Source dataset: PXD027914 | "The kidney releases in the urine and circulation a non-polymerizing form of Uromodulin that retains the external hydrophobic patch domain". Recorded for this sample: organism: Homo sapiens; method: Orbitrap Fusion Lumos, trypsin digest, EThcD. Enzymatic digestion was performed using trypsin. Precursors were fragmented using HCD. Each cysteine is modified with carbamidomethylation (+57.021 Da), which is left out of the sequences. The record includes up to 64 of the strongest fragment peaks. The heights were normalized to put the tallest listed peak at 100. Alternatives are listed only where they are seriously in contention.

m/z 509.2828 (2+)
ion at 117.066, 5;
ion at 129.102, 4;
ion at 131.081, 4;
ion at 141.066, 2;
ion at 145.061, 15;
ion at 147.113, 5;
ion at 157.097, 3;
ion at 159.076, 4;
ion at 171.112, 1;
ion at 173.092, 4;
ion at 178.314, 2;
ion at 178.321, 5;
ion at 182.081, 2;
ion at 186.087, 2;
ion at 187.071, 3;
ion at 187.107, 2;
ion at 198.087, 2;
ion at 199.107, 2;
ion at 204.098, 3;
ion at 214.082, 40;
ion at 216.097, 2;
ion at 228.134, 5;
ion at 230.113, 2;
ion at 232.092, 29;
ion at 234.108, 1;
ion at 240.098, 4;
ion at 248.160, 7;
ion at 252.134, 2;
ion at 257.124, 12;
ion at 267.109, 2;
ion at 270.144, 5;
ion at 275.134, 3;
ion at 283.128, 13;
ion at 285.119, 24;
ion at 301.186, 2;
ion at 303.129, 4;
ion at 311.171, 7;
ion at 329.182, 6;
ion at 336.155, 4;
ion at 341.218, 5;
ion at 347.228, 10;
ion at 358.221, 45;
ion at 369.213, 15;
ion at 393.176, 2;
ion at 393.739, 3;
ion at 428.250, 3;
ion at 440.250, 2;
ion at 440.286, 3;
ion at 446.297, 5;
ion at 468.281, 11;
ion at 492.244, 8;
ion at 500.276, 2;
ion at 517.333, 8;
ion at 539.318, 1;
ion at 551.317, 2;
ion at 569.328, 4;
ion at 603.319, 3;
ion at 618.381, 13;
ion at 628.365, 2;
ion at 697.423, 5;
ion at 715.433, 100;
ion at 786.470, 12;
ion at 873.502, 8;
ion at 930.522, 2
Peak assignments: 117.066 [a2], 129.102 [y1-H2O], 131.081 [internal SA-CO], 141.066 [internal SA-H2O], 145.061 [b2], 147.113 [y1], 159.076 [internal SA], 171.112 [internal AV], 173.092 [internal TA], 198.087 [internal GSA-H2O], 199.107 [internal PT], 204.098 [a3], 214.082 [b3-H2O], 216.097 [internal GSA], 232.092 [b3], 248.160 [y2], 252.134 [internal APT-H2O], 270.144 [internal APT], 275.134 [a4], 285.119 [b4-H2O], 303.129 [b4], 347.228 [y3], 358.221 [y7(2+)], 369.213 [internal PTAV], 393.739 [y8(2+)], 428.250 [y9-H2O(2+)], 446.297 [y4], 468.281 [internal PTAVV], 500.276 [parent-H2O(2+)], 517.333 [y5], 569.328 [internal PTAVVT], 618.381 [y6], 697.423 [y7-H2O], 715.433 [y7], 786.470 [y8], 873.502 [y9], 930.522 [y10]
Shortlist:
1. SGSAPTAVVTK, probability 99%
Modified residues: none; Error: +0.8 ppm; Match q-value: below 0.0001